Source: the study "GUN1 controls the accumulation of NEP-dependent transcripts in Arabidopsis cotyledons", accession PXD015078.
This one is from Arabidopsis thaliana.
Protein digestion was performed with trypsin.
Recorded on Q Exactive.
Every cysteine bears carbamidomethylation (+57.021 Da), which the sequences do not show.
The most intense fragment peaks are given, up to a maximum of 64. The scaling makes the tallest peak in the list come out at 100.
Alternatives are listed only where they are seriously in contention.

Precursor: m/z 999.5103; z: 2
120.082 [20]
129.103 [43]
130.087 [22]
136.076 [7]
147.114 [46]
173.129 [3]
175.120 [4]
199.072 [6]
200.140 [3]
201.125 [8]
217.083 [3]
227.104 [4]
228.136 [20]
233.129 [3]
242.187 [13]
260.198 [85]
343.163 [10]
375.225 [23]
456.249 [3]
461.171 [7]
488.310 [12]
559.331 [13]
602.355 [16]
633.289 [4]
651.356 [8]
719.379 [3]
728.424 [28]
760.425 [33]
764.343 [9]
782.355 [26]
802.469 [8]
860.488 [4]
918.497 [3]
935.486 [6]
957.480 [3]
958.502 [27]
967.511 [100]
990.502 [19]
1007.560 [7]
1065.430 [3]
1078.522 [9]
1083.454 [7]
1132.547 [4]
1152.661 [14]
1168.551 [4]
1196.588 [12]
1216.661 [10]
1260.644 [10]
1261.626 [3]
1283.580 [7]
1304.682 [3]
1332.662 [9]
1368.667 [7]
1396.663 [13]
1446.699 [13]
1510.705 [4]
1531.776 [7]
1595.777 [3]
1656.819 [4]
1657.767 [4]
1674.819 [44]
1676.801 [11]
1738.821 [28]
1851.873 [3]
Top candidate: ESFDFRPGM[Oxidation]ISINLDLK
Match confidence: secure, 99%
Runners-up: n/a
Chemical formula: C89H140N22O28S
Calculated mass: 1996.9928 Da
Error: +6.6 ppm
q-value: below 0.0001
Marked peaks: {"120.082": "imm. F", "129.103": "y1-H2O", "130.087": "y1-NH3", "147.114": "y1", "173.129": "int. IS-CO", "199.072": "b2-H2O", "200.140": "int. IN-CO", "201.125": "int. IS", "217.083": "b2", "228.136": "int. IN", "242.187": "y2-H2O", "260.198": "y2", "343.163": "int. NLD", "375.225": "y3", "456.249": "int. INLD", "461.171": "b4-H2O", "488.310": "y4", "602.355": "y5", "633.289": "b11-H2O 2+", "728.424": "y13-CH4SO 2+", "760.425": "y13 2+", "764.343": "b6-H2O", "782.355": "b6", "802.469": "y7", "967.511": "p-CH4SO 2+", "990.502": "p-H2O 2+", "1083.454": "b9", "1132.547": "b10-CH4SO", "1152.661": "y11-CH4SO", "1216.661": "y11", "1283.580": "b11", "1332.662": "b12-CH4SO", "1368.667": "a12", "1396.663": "b12", "1446.699": "b13-CH4SO", "1510.705": "b13", "1674.819": "b15-CH4SO", "1738.821": "b15"}